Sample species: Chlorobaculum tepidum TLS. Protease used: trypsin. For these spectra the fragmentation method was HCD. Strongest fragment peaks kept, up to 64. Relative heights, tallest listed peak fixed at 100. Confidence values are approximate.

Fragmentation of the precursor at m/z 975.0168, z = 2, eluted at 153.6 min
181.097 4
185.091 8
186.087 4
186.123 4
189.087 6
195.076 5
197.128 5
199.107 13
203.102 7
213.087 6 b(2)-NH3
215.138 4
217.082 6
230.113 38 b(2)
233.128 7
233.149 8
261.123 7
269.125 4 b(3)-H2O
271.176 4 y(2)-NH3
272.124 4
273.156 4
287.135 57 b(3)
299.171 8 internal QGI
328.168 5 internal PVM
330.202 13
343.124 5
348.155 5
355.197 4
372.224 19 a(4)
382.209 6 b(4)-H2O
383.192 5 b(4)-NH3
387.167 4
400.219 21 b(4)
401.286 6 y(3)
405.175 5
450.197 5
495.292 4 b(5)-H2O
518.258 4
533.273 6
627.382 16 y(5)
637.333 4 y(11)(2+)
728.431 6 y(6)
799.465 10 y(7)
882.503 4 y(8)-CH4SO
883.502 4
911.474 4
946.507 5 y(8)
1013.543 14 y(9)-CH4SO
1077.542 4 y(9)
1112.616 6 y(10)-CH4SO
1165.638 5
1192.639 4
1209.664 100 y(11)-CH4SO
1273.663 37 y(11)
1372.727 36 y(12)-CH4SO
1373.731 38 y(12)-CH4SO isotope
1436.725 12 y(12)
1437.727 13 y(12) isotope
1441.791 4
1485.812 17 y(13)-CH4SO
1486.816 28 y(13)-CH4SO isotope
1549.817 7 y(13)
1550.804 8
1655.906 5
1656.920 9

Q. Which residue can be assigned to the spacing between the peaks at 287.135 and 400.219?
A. The spacing of 113.084 matches leucine or isoleucine (L/I), whose residue mass is 113.084.

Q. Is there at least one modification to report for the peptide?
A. Yes, the peptide has oxidation on M10.

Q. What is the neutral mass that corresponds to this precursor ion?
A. 1948.019 Da; that is (m/z − 1.00728) times 2.

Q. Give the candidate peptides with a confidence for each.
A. TQGIIYPVMM(ox)ATPELIR
Posterior probability: 95%
Competing matches: TQGIIYPVM(ox)MATPELIR (confidence 5%)

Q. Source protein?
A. Thiol:disulfide interchange protein, thioredoxin family protein (CT2233, Q8KAD0), residues 109 to 125.

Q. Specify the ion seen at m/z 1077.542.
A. The peak at m/z 1077.542 belongs to y(9), i.e. the last 9 residues (MMATPELIR), charge 1+.

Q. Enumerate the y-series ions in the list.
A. y3, y5, y6, y7, y8, y9, y11, y12 and y13.

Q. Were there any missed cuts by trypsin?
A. None present.